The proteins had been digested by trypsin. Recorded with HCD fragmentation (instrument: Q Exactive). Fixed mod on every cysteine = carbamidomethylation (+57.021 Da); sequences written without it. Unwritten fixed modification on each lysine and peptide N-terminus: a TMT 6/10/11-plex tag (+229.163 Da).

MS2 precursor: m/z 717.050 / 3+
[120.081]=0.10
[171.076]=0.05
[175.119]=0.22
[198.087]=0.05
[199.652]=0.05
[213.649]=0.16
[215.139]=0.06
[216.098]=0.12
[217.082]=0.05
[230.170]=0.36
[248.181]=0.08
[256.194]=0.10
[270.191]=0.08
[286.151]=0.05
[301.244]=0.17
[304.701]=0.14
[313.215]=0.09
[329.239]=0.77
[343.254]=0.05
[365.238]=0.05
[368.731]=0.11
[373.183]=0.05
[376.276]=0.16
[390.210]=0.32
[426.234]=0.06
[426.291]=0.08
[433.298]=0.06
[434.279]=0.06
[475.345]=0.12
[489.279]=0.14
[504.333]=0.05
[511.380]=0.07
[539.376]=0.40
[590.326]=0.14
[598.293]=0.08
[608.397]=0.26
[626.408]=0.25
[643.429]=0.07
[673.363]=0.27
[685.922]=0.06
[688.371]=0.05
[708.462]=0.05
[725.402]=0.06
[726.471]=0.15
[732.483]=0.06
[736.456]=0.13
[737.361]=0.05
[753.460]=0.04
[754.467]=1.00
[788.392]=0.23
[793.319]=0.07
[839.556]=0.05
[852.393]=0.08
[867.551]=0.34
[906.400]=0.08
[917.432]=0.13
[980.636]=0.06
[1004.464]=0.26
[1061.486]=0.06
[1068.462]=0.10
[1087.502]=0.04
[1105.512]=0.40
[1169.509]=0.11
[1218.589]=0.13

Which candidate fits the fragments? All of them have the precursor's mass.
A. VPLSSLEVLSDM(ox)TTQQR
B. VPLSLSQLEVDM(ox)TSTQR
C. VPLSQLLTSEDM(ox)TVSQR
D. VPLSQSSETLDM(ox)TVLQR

C (VPLSQLLTSEDM(ox)TVSQR). b and y ions with a match: 5 for A, 6 for B, 15 for C and 6 for D.

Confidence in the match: 0.99
Fragment matches:
mz,ion
754.467,b(5)
329.239,b(1)
539.376,b(3)
1105.512,y(10)-CH4SO
230.170,tag ion
867.551,b(6)
390.210,y(3)
673.363,y(6)-CH4SO
1004.464,y(9)-CH4SO
608.397,b(4)-H2O
626.408,b(4)
788.392,y(7)-CH4SO
175.119,y(1)
301.244,a(1)
726.471,a(5)
590.326,y(5)
489.279,y(4)
917.432,y(8)-CH4SO
736.456,b(5)-H2O
216.098,SQ internal
1169.509,y(10)
1068.462,y(9)
426.291,b(2)
852.393,y(7)
511.380,a(3)
426.234,PLSQ internal
980.636,b(7)
215.139,LT internal
198.087,SQ-H2O internal
737.361,y(6)
373.183,y(3)-NH3
839.556,a(6)
286.151,y(2)-NH3
217.082,SE internal